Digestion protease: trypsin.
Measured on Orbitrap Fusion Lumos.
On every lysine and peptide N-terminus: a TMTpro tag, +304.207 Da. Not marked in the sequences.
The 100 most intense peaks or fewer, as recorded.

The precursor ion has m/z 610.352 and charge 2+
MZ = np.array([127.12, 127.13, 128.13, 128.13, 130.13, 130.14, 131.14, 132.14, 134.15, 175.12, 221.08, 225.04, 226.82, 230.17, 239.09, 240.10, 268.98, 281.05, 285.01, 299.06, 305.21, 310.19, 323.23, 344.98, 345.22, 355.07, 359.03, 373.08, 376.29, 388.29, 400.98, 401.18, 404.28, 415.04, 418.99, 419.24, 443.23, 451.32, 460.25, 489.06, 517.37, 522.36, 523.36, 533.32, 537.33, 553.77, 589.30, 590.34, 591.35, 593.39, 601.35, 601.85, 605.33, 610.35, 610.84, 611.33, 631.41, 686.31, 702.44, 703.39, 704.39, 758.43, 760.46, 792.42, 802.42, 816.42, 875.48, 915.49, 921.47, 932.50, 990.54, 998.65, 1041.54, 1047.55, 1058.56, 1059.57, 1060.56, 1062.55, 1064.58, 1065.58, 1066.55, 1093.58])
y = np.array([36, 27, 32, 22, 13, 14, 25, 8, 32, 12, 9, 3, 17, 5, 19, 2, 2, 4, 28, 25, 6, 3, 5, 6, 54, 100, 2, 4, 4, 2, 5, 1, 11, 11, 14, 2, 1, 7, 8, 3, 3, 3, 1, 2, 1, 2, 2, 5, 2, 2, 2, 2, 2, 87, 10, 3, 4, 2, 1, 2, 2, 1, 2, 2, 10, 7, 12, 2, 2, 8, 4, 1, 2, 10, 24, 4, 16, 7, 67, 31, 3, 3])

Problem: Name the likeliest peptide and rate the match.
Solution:
1) VLNEDGLR - 0.99

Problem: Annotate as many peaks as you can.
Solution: y1 (175.12); y3 (345.22); y4 (460.25); y5 (589.30); y7 (816.42); b1 (404.28); b2 (517.37); b3 (631.41); b4 (760.46); b5 (875.48); b6 (932.50); y4-17 (443.23); y6-17 (686.31); a1 (376.29); precursor-18^2 (601.35); precursor^2 (610.35); cleaved tag (305.21); reporter ion (127.12); reporter ion (127.13); reporter ion (128.13); reporter ion (128.13); reporter ion (130.13); reporter ion (130.14); reporter ion (131.14); reporter ion (132.14); reporter ion (134.15); precursor-18^2+i (601.85)

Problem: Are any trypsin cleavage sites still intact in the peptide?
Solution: None.

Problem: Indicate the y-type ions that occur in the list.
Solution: y1, y3, y4, y5 and y7.